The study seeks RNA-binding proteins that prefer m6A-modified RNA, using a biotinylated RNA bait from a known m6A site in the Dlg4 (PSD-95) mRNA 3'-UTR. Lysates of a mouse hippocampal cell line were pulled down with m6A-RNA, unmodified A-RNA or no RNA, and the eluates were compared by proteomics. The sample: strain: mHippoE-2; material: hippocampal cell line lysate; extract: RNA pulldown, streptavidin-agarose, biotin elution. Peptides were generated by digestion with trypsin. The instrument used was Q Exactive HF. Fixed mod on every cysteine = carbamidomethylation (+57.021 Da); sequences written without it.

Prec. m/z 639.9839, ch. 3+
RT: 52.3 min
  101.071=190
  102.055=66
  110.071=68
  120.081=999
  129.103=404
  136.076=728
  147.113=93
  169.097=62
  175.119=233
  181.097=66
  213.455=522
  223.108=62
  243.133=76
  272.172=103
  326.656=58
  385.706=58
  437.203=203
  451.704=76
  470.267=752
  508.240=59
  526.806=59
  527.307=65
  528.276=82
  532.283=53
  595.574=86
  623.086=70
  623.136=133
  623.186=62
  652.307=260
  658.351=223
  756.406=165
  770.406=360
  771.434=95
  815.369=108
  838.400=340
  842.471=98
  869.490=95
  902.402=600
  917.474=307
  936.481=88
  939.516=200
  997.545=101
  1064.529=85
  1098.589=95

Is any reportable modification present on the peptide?
Yes, the peptide bears oxidation on M14.

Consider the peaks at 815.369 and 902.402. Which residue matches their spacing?
Measured gap 87.033 versus residue mass 87.032: a match to serine (S).

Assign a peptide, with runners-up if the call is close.
KNEGVIEFVSYSDM[Oxidation]KR (high)

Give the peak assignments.
y1 175.119, y5 652.307, y5++ 326.656, y6 815.369, y7 902.402, y7++ 451.704, y14++ 838.400, b5 528.276, b7 770.406, b7++ 385.706, b8 917.474, int IE 243.133, int VSYS 437.203, immonium E 102.055, immonium F 120.081, immonium Y 136.076

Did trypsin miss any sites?
Count: 2. Location: after K1 and K15.